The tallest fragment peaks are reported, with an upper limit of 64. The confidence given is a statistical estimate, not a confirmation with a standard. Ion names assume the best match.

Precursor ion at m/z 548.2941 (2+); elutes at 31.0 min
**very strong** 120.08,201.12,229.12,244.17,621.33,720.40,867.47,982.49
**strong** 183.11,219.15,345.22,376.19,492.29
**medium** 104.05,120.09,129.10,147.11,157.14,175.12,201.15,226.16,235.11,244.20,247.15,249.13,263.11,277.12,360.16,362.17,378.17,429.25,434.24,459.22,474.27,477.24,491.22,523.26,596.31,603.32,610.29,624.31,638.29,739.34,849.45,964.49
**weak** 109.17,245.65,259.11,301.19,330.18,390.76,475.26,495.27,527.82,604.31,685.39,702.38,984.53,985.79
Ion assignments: 147.11: y1 +K, 244.17: y2 +P, 345.22: y3 +T, 492.29: y4 +F, 621.33: y5 +E, 720.40: y6 +V, 867.47: y7 +F, 434.24: y7(2+), 982.49: y8 +D, 229.12: b2 +ID, 376.19: b3 +F, 475.26: b4 +V, 129.10: y1-H2O, 226.16: y2-H2O, 474.27: y4-H2O, 603.32: y5-H2O, 702.38: y6-H2O, 849.45: y7-H2O, 964.49: y8-H2O, 201.12: a2, 219.15: FV-CO internal, 235.11: DF-CO internal, 247.15: FV internal, 249.13: FT internal, 259.11: EF-H2O internal, 263.11: DF internal, 277.12: EF internal, 360.16: EFT-H2O internal, 362.17: DFV internal, 378.17: EFT internal, 477.24: VEFT internal, 491.22: DFVE internal, 523.26: FVEF internal, 120.08: F immonium
Proposed sequence: IDFVEFTPK
Match confidence: 99%
Modifications: none; Molecular formula: C53H78N10O15; Calculated mass: 1094.5648 Da; Error: +8.1 ppm; Intensity explained: 88%; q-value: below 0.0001

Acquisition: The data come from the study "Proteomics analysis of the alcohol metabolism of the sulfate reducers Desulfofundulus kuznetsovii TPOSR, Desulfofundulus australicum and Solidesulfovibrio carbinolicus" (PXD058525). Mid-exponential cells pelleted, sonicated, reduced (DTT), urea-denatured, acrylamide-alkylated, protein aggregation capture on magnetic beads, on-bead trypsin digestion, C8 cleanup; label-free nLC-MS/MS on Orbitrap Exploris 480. Sample conditions: material: cells; genotype: wild type; treatment: electron donor: ethanol; dose: 20 mM; medium: sulfate basal medium with cobalt and vitamin B12; time: mid-exponential phase. Enzyme used for proteolysis: trypsin. MS instrument: Orbitrap Exploris 480 | fragmentation: HCD.